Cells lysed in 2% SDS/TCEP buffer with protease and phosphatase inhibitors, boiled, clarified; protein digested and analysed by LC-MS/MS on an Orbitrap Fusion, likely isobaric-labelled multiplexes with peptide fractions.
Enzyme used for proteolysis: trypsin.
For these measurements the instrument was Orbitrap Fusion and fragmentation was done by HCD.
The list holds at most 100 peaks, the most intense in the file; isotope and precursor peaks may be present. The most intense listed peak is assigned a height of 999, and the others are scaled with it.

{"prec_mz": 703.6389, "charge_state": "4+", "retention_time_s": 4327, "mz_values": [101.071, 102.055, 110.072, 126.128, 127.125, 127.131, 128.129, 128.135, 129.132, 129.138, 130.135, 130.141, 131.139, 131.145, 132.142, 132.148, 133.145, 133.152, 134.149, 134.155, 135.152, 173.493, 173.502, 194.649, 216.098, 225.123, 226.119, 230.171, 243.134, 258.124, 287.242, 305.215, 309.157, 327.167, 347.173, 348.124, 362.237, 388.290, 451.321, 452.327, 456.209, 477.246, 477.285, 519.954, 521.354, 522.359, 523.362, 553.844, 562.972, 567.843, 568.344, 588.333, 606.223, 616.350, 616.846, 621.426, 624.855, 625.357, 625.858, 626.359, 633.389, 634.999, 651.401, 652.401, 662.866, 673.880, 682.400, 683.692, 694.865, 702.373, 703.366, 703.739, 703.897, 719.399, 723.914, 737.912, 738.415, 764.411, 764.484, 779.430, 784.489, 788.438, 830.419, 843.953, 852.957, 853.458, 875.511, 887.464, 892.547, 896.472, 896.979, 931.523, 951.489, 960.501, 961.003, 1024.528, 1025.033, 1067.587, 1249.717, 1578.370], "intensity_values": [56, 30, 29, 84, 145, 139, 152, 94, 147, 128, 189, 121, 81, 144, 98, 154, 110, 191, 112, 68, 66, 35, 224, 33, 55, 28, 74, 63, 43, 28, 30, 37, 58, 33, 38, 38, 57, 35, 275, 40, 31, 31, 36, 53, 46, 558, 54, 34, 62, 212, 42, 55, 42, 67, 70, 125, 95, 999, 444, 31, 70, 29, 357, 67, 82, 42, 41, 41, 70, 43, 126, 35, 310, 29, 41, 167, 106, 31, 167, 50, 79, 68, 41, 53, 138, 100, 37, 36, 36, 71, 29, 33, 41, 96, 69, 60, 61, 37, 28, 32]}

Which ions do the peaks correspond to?
451.321 is y1+, 522.359 is y2+, 651.401 is y3+, 764.484 is y4+, 892.547 is y5+, 362.237 is b1+, 588.333 is b3+, 567.843 is b5++, 1249.717 is b6+, 625.357 is b6++, 673.880 is b7++, 737.912 is b8++, 788.438 is b9++, 852.957 is b10++, 896.472 is b11++, 960.501 is b12++, 1024.528 is b13++, 633.389 is y3-H2O+, 875.511 is y5-NH3+, 616.350 is b6-H2O++, 616.846 is b6-NH3++, 779.430 is b9-H2O++, 843.953 is b10-H2O++, 887.464 is b11-H2O++, 951.489 is b12-H2O++, 216.098 is int SQ, 225.123 is int LE-H2O, 226.119 is int PQ, 243.134 is int LE, 309.157 is int PQT-H2O, 327.167 is int PQT, 456.209 is int PQTE, 101.071 is immonium Q, 102.055 is immonium E, 305.215 is cleaved tag, 126.128 is tag reporter, 127.125 is tag reporter, 127.131 is tag reporter, 128.129 is tag reporter, 128.135 is tag reporter, 129.132 is tag reporter, 129.138 is tag reporter, 130.135 is tag reporter, 130.141 is tag reporter, 131.139 is tag reporter, 131.145 is tag reporter, 132.142 is tag reporter, 132.148 is tag reporter, 133.145 is tag reporter, 133.152 is tag reporter, 134.149 is tag reporter, 134.155 is tag reporter, 135.152 is tag reporter, 452.327 is y1+ iso1, 523.362 is y2+ iso1, 568.344 is b5++ iso1, 625.858 is b6++ iso1, 626.359 is b6++ iso2, 652.401 is y3+ iso1, 738.415 is b8++ iso1, 853.458 is b10++ iso1, 896.979 is b11++ iso1, 961.003 is b12++ iso1, 1025.033 is b13++ iso1

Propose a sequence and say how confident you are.
[TMTpro]-GPENK[TMTpro]DPQTESQQLEAK[TMTpro] [high]

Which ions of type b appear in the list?
b1, b3, b5, b6, b7, b8, b9, b10, b11, b12 and b13.

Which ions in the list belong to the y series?
y1, y2, y3, y4 and y5.

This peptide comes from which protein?
BAG family molecular chaperone regulator 3 (Bag3, Q9JLV1), residues 541 to 557.

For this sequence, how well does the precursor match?
From the calculated m/z, 703.6381, an error of +1.2 ppm follows.